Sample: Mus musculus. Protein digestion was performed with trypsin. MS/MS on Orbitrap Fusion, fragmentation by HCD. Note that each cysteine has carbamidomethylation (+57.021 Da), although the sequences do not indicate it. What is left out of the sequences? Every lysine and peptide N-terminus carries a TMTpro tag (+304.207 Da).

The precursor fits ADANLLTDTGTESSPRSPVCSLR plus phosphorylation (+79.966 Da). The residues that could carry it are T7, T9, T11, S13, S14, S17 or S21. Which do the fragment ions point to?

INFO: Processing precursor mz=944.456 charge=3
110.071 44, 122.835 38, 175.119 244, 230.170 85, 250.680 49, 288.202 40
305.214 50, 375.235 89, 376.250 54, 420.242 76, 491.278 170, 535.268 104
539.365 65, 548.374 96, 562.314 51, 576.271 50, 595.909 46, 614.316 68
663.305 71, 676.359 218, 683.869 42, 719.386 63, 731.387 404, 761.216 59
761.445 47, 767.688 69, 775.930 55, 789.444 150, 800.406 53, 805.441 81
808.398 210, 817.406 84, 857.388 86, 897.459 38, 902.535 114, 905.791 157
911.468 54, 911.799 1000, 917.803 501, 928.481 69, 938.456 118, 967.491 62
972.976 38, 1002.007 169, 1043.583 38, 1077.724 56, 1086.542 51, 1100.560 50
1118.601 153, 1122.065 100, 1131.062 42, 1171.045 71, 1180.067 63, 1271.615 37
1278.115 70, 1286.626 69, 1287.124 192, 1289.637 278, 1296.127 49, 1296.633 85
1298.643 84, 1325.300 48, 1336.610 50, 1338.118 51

The site turns out to be S17: ADANLLTDTGTESSPRS(+79.97)PVCSLR. The observation of y9++ at 576.271 and b16++ at 967.491 is consistent with S17 and inconsistent with S14. The ions y9++ at 576.271 and b16++ at 967.491 fit S17 and not S13. Ion(s) y3 at 375.235, y4 at 535.268 and y6 at 731.387: match for S17, no match for S21.

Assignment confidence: 98%
Fragment annotation: 911.799 -> prec-H3PO4+++; 731.387 -> y6; 175.119 -> y1; 676.359 -> b4; 808.398 -> y15-H3PO4++; 491.278 -> b2; 1002.007 -> b17-H3PO4++; 1118.601 -> b8; 789.444 -> b5; 938.456 -> prec-H2O+++; 902.535 -> b6; 535.268 -> y4; 1122.065 -> y21-H3PO4++; 375.235 -> y3; 857.388 -> y15++; 1171.045 -> y21++; 663.305 -> y11++; 614.316 -> y11-H3PO4++; 1180.067 -> b20-H3PO4++; 967.491 -> b16++; 376.250 -> b1; 800.406 -> y7-H3PO4; 1086.542 -> y20-H3PO4++; 562.314 -> b3; 576.271 -> y9++; 305.214 -> cleaved tag; 761.445 -> a5; 288.202 -> y2; 972.976 -> y18-H3PO4++